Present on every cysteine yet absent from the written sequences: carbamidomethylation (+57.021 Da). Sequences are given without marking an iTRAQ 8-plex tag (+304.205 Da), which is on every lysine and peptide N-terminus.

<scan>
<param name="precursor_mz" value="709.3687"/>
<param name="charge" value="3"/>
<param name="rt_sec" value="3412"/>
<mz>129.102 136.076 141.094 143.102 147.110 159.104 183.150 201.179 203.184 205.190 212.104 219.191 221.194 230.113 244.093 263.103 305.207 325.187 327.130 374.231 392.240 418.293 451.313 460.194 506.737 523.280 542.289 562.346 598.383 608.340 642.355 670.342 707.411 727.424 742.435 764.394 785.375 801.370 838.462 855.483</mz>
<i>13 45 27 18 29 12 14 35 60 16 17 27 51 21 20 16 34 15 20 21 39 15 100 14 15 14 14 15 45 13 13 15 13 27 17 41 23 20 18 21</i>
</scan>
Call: SM(ox)FDQTQIQEFK
How sure: 99%
Modified residues: oxidation on M2
Calculated mass: 2125.0975 Da
Mass error: -6.2 ppm
Intensity explained: 27%
Interpreted peaks:
392.240 b(1)
451.313 y(1)
598.383 y(2)
727.424 y(3)
801.370 b(4)
838.462 y(4)-NH3
855.483 y(4)

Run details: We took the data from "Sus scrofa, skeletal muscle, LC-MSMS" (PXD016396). Source species: Sus scrofa domesticus. Experimental condition: run type: fraction series; strain: Duroc x Landrace x Large White crossbred; material: longissimus dorsi skeletal muscle; multiplexed diets: control (1.31% lysine), lysine deficiency (0.83% lysine), lysine rescue, pooled reference; fraction: 12. The sample was digested using trypsin. Spectra were acquired by HCD fragmentation; the instrument was Orbitrap Fusion.